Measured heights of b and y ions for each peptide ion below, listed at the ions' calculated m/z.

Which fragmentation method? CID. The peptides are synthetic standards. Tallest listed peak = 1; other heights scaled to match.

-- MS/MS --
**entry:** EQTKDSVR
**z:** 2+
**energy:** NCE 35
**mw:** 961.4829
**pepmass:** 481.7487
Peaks
175.119 ... 0.35 <y1>
244.129 ... 0.09 <b4^2>
258.108 ... 0.23 <b2>
274.187 ... 0.09 <y2>
345.159 ... 0.11 <b6^2>
353.198 ... 0.36 <y6^2>
359.156 ... 0.24 <b3>
361.219 ... 1.00 <y3>
394.693 ... 0.18 <b7^2>
417.227 ... 0.53 <y7^2>
476.246 ... 0.87 <y4>
487.251 ... 0.11 <b4>
602.278 ... 0.29 <b5>
604.341 ... 0.36 <y5>
689.310 ... 0.05 <b6>
705.389 ... 0.87 <y6>
788.378 ... 0.24 <b7>
833.448 ... 0.20 <y7>

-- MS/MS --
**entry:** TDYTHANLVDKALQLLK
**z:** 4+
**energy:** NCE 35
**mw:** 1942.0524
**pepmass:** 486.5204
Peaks
147.113 ... 0.01 <y1>
187.144 ... 0.01 <y3^2>
217.082 ... 0.06 <b2>
251.173 ... 0.01 <y4^2>
260.197 ... 0.01 <y2>
307.715 ... 0.01 <y5^2>
309.630 ... 0.01 <b5^2>
310.199 ... 0.01 <y8^3>
343.222 ... 0.02 <y9^3>
343.234 ... 0.02 <y6^2>
345.148 ... 0.01 <b6^2>
373.281 ... 0.02 <y3>
380.145 ... 0.01 <b3>
380.917 ... 0.01 <y10^3>
402.170 ... 0.01 <b7^2>
407.281 ... 0.01 <y7^2>
420.207 ... 0.01 <b11^3>
442.610 ... 0.02 <y12^3>
464.795 ... 0.03 <y8^2>
481.581 ... 0.01 <b13^3>
501.340 ... 0.01 <y4>
508.246 ... 0.01 <b9^2>
514.329 ... 0.04 <y9^2>
521.979 ... 0.13 <y14^3>
524.267 ... 0.01 <b14^3>
561.962 ... 0.01 <b15^3>
570.871 ... 0.08 <y10^2>
576.333 ... 1.00 <y15^3>
599.656 ... 0.01 <b16^3>
614.424 ... 0.01 <y5>
614.676 ... 0.25 <y16^3>
618.252 ... 0.01 <b5>
627.893 ... 0.04 <y11^2>
629.807 ... 0.01 <b11^2>
663.411 ... 0.03 <y12^2>
665.325 ... 0.01 <b12^2>
685.461 ... 0.02 <y6>
721.867 ... 0.01 <b13^2>
731.941 ... 0.04 <y13^2>
782.464 ... 0.01 <y14^2>
785.897 ... 0.01 <b14^2>
803.332 ... 0.01 <b7>
813.556 ... 0.01 <y7>
842.439 ... 0.01 <b15^2>
863.996 ... 0.01 <y15^2>
916.416 ... 0.01 <b8>
928.583 ... 0.01 <y8>
1015.484 ... 0.01 <b9>
1027.651 ... 0.01 <y9>
1130.511 ... 0.01 <b10>

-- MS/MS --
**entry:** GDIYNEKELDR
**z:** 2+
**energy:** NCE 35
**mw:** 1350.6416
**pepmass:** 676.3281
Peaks
286.140 ... 0.05 <b3>
290.146 ... 0.02 <y2>
330.687 ... 0.01 <y5^2>
395.209 ... 0.01 <y6^2>
403.230 ... 0.08 <y3>
449.203 ... 0.02 <b4>
452.230 ... 0.07 <y7^2>
532.273 ... 0.14 <y4>
533.762 ... 0.24 <y8^2>
563.246 ... 0.01 <b5>
589.272 ... 0.01 <b10^2>
590.304 ... 1.00 <y9^2>
647.817 ... 0.03 <y10^2>
660.367 ... 0.16 <y5>
692.289 ... 0.02 <b6>
789.410 ... 0.12 <y6>
820.384 ... 0.01 <b7>
903.453 ... 0.23 <y7>
949.426 ... 0.05 <b8>
1062.510 ... 0.02 <b9>
1066.516 ... 0.10 <y8>
1177.537 ... 0.15 <b10>
1179.600 ... 0.01 <y9>

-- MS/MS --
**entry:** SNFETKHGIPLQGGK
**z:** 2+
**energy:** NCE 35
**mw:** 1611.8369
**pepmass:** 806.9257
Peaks
261.156 ... 0.04 <y3>
349.151 ... 0.03 <b3>
385.232 ... 0.01 <y8^2>
389.214 ... 0.04 <y4>
451.212 ... 0.01 <b8^2>
453.761 ... 0.03 <y9^2>
478.193 ... 0.03 <b4>
502.298 ... 0.03 <y5>
507.754 ... 0.01 <b9^2>
568.333 ... 0.05 <y11^2>
579.241 ... 0.06 <b5>
599.351 ... 1.00 <y6>
632.854 ... 0.04 <y12^2>
676.852 ... 0.03 <b12^2>
705.362 ... 0.02 <b13^2>
706.388 ... 0.14 <y13^2>
707.336 ... 0.04 <b6>
712.435 ... 0.07 <y7>
733.873 ... 0.04 <b14^2>
763.410 ... 0.02 <y14^2>
769.457 ... 0.39 <y8>
844.395 ... 0.01 <b7>
901.416 ... 0.07 <b8>
906.516 ... 0.58 <y9>
1014.500 ... 0.90 <b9>
1034.611 ... 0.09 <y10>
1111.553 ... 0.02 <b10>
1135.658 ... 0.11 <y11>
1224.637 ... 0.08 <b11>
1264.701 ... 0.03 <y12>
1352.696 ... 0.09 <b12>
1409.717 ... 0.01 <b13>
1411.769 ... 0.01 <y13>
1466.739 ... 0.01 <b14>

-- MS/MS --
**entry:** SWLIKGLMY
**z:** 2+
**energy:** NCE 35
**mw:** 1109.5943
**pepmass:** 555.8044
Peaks
182.081 ... 0.17 <y1>
274.119 ... 0.60 <b2>
306.165 ... 0.01 <y5^2>
313.122 ... 0.17 <y2>
343.205 ... 0.01 <b6^2>
362.707 ... 0.01 <y6^2>
387.203 ... 0.28 <b3>
399.747 ... 0.01 <b7^2>
419.249 ... 0.01 <y7^2>
426.206 ... 0.01 <y3>
465.267 ... 0.06 <b8^2>
483.227 ... 0.07 <y4>
500.287 ... 0.18 <b4>
512.288 ... 0.03 <y8^2>
611.322 ... 0.25 <y5>
628.382 ... 0.04 <b5>
685.403 ... 0.01 <b6>
724.406 ... 0.55 <y6>
798.487 ... 0.23 <b7>
837.490 ... 1.00 <y7>
929.528 ... 0.57 <b8>
1023.570 ... 0.01 <y8>

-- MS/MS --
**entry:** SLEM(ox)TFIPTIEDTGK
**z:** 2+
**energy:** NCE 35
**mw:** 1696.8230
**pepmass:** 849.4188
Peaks
305.182 ... 0.01 <y3>
330.166 ... 0.01 <b3>
382.195 ... 0.01 <y7^2>
420.209 ... 0.02 <y4>
430.722 ... 0.01 <y8^2>
477.201 ... 0.03 <b4>
487.264 ... 0.01 <y9^2>
549.251 ... 0.07 <y5>
578.249 ... 0.03 <b5>
611.322 ... 0.01 <y11^2>
662.336 ... 0.03 <y6>
684.839 ... 0.02 <y12^2>
725.317 ... 0.13 <b6>
749.361 ... 0.07 <y13^2>
763.383 ... 0.02 <y7>
805.903 ... 0.02 <y14^2>
838.401 ... 0.24 <b7>
860.436 ... 1.00 <y8>
935.454 ... 0.01 <b8>
973.520 ... 0.38 <y9>
1036.502 ... 0.01 <b9>
1120.589 ... 0.16 <y10>
1149.586 ... 0.03 <b10>
1221.636 ... 0.08 <y11>
1278.629 ... 0.01 <b11>
1368.672 ... 0.02 <y12>
1393.656 ... 0.01 <b12>
1494.703 ... 0.01 <b13>
1497.714 ... 0.01 <y13>
1551.725 ... 0.01 <b14>

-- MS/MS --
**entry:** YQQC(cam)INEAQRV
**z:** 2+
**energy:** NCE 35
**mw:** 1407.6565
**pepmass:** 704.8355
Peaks
274.187 ... 0.18 <y2>
292.129 ... 0.19 <b2>
358.688 ... 0.04 <y6^2>
402.246 ... 0.20 <y3>
415.230 ... 0.09 <y7^2>
420.188 ... 0.15 <b3>
473.283 ... 0.46 <y4>
495.245 ... 0.10 <y8^2>
559.275 ... 0.26 <y9^2>
580.218 ... 0.11 <b4>
602.326 ... 0.41 <y5>
623.304 ... 0.07 <y10^2>
646.296 ... 1.00 <b10^2>
693.302 ... 0.06 <b5>
716.369 ... 0.75 <y6>
807.345 ... 0.04 <b6>
829.453 ... 0.18 <y7>
936.388 ... 0.11 <b7>
989.483 ... 0.48 <y8>
1007.425 ... 0.01 <b8>
1117.542 ... 0.65 <y9>
1135.484 ... 0.11 <b9>

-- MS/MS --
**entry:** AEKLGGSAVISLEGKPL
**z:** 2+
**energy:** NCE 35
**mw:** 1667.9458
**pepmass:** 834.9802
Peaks
329.182 ... 0.05 <b3>
357.250 ... 0.04 <y3>
407.227 ... 0.01 <b9^2>
414.271 ... 0.15 <y4>
442.266 ... 0.27 <b4>
478.295 ... 0.02 <y9^2>
499.287 ... 0.11 <b5>
507.285 ... 0.02 <b11^2>
543.314 ... 0.15 <y5>
556.309 ... 0.10 <b6>
557.329 ... 0.03 <y11^2>
614.351 ... 0.05 <y13^2>
628.348 ... 0.21 <b13^2>
643.341 ... 0.10 <b7>
656.398 ... 0.12 <y6>
714.378 ... 0.27 <b8>
720.906 ... 0.73 <b15^2>
734.940 ... 0.52 <y15^2>
743.430 ... 0.56 <y7>
769.433 ... 0.61 <b16^2>
799.462 ... 0.17 <y16^2>
813.446 ... 0.54 <b9>
856.514 ... 0.33 <y8>
926.531 ... 0.77 <b10>
955.582 ... 0.21 <y9>
1013.563 ... 0.17 <b11>
1026.619 ... 0.17 <y10>
1113.651 ... 0.15 <y11>
1126.647 ... 0.31 <b12>
1170.673 ... 0.26 <y12>
1227.694 ... 0.81 <y13>
1255.689 ... 0.62 <b13>
1312.711 ... 0.27 <b14>
1340.778 ... 0.37 <y14>
1440.806 ... 1.00 <b15>
1468.873 ... 0.01 <y15>
1537.858 ... 0.01 <b16>